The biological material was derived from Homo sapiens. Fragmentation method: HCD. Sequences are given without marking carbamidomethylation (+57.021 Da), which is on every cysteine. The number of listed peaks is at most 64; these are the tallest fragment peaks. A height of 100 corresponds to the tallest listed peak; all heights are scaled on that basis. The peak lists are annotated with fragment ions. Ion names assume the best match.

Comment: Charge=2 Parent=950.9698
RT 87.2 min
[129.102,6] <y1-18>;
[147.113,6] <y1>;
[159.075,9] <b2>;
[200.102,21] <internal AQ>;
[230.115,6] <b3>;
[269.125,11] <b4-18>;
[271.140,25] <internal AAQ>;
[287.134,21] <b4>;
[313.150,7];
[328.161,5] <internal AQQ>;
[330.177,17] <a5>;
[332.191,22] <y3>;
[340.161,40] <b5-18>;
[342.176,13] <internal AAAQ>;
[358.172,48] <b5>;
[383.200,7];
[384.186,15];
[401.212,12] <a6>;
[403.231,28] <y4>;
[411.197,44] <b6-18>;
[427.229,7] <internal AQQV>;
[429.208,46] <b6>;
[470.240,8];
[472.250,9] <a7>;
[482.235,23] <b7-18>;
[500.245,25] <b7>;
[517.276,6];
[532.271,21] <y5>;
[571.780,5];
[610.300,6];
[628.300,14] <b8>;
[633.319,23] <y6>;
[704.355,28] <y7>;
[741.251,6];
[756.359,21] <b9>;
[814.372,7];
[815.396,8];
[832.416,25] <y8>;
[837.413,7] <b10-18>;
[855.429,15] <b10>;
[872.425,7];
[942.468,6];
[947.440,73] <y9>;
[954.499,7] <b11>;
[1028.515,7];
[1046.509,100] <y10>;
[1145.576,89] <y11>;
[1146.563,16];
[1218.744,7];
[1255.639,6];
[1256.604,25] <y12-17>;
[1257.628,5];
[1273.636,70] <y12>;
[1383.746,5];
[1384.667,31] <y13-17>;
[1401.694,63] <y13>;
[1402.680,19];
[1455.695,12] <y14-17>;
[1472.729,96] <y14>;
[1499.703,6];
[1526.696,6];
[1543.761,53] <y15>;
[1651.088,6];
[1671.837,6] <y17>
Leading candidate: SAAGAAAQQVVDQATEAGQK
Match confidence: very strong
Modifications: none | Molecular formula: C77H129N25O31 | Mass error: -1.9 ppm | Share of listed intensity explained: 88% | Observed mass: 1899.925 Da | Stretches of unproven order: S1-A2, G18-Q19